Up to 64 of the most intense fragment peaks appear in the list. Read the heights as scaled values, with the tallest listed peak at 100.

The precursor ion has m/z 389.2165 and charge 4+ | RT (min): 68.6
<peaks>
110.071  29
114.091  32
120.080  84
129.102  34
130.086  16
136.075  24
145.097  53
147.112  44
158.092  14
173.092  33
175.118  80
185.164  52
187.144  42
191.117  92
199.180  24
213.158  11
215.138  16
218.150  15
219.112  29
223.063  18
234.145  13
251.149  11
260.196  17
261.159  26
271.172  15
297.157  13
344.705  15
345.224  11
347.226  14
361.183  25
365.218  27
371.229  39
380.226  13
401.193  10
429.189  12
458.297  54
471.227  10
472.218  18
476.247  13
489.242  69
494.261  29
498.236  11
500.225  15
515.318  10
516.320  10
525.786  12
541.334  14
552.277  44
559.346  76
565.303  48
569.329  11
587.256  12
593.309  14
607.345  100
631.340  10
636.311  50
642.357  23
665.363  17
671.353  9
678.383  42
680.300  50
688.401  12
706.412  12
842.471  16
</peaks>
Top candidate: LVSGFHASIGTHLSK, 0.99
Mods: none; Elemental formula: C70H112N20O20; Precursor error: +0.5 ppm; Explained intensity: 20%; Bonds covered: 7 of 14; Order taken from the database: L1-V2, S3-F5, H6-A7, S8-I9, G10-H12
Fragment assignments: 120.080 -> immonium F; 185.164 -> a(2); 147.112 -> y(1); 129.102 -> y(1)-H2O; 110.071 -> immonium H; 642.357 -> y(6); 130.086 -> y(1)-NH3; 842.471 -> y(8); 347.226 -> y(3); 476.247 -> b(10)-H2O^2; 234.145 -> y(2); 525.786 -> y(10)^2; 213.158 -> b(2); 671.353 -> y(13)^2

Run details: Sample conditions: organism: Saccharomyces cerevisiae. enzyme=trypsin. Fragmentation method: HCD.